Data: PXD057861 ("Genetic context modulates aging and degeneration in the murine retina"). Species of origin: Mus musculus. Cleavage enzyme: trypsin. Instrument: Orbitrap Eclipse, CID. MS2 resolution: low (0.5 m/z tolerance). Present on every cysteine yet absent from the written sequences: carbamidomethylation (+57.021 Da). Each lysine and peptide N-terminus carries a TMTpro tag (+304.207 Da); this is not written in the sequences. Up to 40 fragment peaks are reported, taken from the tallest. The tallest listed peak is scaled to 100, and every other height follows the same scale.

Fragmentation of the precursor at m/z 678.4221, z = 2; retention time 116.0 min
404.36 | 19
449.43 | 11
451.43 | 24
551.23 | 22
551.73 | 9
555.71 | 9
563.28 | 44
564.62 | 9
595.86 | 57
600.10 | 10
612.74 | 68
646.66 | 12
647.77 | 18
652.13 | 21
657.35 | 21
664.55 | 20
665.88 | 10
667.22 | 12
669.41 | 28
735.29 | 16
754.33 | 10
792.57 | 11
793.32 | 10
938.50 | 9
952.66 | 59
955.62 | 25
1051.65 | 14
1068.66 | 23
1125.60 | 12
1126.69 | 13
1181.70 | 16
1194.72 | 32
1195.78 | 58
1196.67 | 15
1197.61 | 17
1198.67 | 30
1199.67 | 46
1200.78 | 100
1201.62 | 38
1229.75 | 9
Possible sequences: {"VFLYQILR": "98%"}
Share of listed intensity explained: 22%
Neutral mass: 1354.830 Da
Labelled peaks:
404.36 | 19 (b1)
449.43 | 11 (unknown)
451.43 | 24 (unknown)
551.23 | 22 (unknown)
551.73 | 9 (unknown)
555.71 | 9 (unknown)
563.28 | 44 (unknown)
564.62 | 9 (unknown)
595.86 | 57 (unknown)
600.10 | 10 (unknown)
612.74 | 68 (unknown)
646.66 | 12 (unknown)
647.77 | 18 (unknown)
652.13 | 21 (unknown)
657.35 | 21 (unknown)
664.55 | 20 (b3)
665.88 | 10 (unknown)
667.22 | 12 (unknown)
669.41 | 28 (p-18^2)
735.29 | 16 (unknown)
754.33 | 10 (unknown)
792.57 | 11 (unknown)
793.32 | 10 (unknown)
938.50 | 9 (b5-17)
952.66 | 59 (y7)
955.62 | 25 (b5)
1051.65 | 14 (b6-17)
1068.66 | 23 (b6)
1125.60 | 12 (unknown)
1126.69 | 13 (unknown)
1181.70 | 16 (b7)
1194.72 | 32 (unknown)
1195.78 | 58 (unknown)
1196.67 | 15 (unknown)
1197.61 | 17 (unknown)
1198.67 | 30 (unknown)
1199.67 | 46 (unknown)
1200.78 | 100 (unknown)
1201.62 | 38 (unknown)
1229.75 | 9 (unknown)